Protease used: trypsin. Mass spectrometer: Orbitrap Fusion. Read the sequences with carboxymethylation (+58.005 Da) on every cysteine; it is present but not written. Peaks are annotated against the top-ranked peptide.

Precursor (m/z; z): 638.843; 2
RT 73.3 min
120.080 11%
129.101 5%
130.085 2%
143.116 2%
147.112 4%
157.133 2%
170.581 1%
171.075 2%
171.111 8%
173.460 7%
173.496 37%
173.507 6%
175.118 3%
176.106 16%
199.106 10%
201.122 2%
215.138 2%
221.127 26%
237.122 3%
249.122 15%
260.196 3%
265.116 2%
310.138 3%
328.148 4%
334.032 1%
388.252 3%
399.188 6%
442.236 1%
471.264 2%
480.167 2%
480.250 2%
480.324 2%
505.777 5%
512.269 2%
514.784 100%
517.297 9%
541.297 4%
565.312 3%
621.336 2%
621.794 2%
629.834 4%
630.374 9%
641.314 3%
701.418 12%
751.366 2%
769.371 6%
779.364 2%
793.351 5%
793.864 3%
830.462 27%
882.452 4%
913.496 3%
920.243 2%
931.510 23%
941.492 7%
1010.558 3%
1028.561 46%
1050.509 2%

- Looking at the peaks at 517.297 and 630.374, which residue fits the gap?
  Observed difference: 113.077. Matching residue: leucine or isoleucine (L/I). Residue mass: 113.084.

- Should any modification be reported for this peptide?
  No, there is none to report.

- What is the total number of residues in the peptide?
  Its length is 11 residues.

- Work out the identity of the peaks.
  147.112 is y1 | 260.196 is y2 | 388.252 is y3 | 517.297 is y4 | 630.374 is y5 | 701.418 is y6 | 830.462 is y7 | 931.510 is y8 | 1028.561 is y9 | 514.784 is y9++ | 565.312 is y10++ | 249.122 is b2 | 129.101 is y1-H2O | 130.085 is y1-NH3 | 913.496 is y8-H2O | 1010.558 is y9-H2O | 505.777 is y9-H2O++ | 221.127 is a2 | 629.834 is precursor-H2O++ | 171.111 is int. TP-CO | 199.106 is int. TP | 310.138 is int. PTE-H2O | 328.148 is int. PTE | 399.188 is int. PTEA | 512.269 is int. PTEAI | 641.314 is int. PTEAIE | 120.080 is Imm-F

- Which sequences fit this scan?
  * FTPTEAIEQLK | high, 99%